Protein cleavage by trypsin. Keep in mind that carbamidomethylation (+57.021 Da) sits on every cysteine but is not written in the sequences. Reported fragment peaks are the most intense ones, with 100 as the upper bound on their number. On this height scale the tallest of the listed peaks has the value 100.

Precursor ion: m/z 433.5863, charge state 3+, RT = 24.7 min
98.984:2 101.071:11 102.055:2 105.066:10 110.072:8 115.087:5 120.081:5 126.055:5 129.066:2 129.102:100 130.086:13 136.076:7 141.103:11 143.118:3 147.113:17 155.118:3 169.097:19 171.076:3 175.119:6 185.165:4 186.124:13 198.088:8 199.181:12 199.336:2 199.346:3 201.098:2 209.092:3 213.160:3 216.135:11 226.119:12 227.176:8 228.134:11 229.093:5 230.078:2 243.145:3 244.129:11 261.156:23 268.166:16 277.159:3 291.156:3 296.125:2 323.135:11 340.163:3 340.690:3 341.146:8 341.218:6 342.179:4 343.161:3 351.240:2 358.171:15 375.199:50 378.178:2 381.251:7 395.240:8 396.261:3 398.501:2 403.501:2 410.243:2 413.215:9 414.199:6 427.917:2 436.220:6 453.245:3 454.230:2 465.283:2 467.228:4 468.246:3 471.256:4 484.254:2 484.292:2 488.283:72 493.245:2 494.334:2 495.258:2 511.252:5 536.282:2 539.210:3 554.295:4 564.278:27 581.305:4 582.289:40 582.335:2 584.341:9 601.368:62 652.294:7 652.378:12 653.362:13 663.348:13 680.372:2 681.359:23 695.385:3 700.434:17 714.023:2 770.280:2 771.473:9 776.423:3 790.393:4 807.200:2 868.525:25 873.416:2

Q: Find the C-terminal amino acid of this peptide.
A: K, lysine.

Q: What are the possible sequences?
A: QSSKPAVLLNNK
Est. probability: 0.99
Alternative assignments: none

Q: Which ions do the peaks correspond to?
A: 129.102 (y1-H2O), 488.283 (y4), 601.368 (y5), 375.199 (y3), 582.289 (b6-NH3), 868.525 (y8), 681.359 (b7-NH3), 261.156 (y2), 169.097 (internal-PA), 147.113 (y1), 700.434 (y6), 268.166 (internal-PAV), 358.171 (y3-NH3), 130.086 (y1-NH3), 199.181 (internal-LL-CO), 228.134 (internal-LN), 141.103 (internal-PA-CO), 216.135 (internal-SK), 244.129 (y2-NH3), 101.071 (a1), 413.215 (b4-H2O), 584.341 (y5-NH3), 771.473 (y7), 227.176 (internal-LL), 198.088 (b2-H2O), 381.251 (internal-PAVL), 414.199 (b4-NH3), 341.218 (internal-LLN), 511.252 (b5-NH3), 229.093 (internal-NN), 342.179 (internal-LNN), 185.165 (internal-VL-CO), 471.256 (y4-NH3), 581.305 (b6-H2O), 340.690 (b7-H2O++), 243.145 (y2-H2O), 396.261 (internal-KPAV), 213.160 (internal-VL), 291.156 (b6-H2O++), 680.372 (b7-H2O), 494.334 (internal-PAVLL), 201.098 (internal-NN-CO)

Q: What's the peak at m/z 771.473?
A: m/z 771.473 is identified as y7, representing the last 7 residues (AVLLNNK), charge 1+.

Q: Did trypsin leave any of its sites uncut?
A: Zero missed sites.